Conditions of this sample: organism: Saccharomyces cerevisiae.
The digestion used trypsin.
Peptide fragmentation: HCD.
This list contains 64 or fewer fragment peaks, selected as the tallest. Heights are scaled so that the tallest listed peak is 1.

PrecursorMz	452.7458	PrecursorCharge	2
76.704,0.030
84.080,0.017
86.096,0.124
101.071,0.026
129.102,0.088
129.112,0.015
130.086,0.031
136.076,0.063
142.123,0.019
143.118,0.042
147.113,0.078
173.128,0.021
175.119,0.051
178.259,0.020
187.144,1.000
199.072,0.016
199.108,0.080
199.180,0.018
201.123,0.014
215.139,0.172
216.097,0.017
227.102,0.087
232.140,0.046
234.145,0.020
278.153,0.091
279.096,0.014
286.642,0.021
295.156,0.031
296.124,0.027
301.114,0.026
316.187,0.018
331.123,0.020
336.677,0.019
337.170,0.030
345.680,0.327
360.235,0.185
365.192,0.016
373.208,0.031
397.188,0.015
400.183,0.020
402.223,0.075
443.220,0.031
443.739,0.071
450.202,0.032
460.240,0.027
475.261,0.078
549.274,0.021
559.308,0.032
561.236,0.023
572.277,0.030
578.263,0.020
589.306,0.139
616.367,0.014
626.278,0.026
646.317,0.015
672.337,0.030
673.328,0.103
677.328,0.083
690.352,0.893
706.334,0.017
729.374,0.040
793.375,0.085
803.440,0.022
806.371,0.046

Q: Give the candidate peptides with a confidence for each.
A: TITNDKGR [very high]

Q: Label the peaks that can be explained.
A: K-NH3 immonium at 84.080, L/I immonium at 86.096, y(1) at 175.119, a(2) at 187.144, b(2) at 215.139, int. TN at 216.097, y(2) at 232.140, y(5)-NH3++ at 286.642, y(5)++ at 295.156, b(3) at 316.187, int. TND at 331.123, y(6)-H2O++ at 336.677, y(6)-NH3++ at 337.170, y(6)++ at 345.680, y(3) at 360.235, y(7)++ at 402.223, precursor-H2O++ at 443.739, y(4) at 475.261, y(5)-NH3 at 572.277, y(5) at 589.306, y(6)-H2O at 672.337, y(6)-NH3 at 673.328, y(6) at 690.352, y(7) at 803.440

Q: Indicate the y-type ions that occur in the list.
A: y1, y2, y3, y4, y5, y6 and y7.

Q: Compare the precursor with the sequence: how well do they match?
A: By calculation the m/z is 452.7460, which means an error of -0.4 ppm.

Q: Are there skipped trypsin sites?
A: Yes, 1: after K6.

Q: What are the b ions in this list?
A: b2 and b3.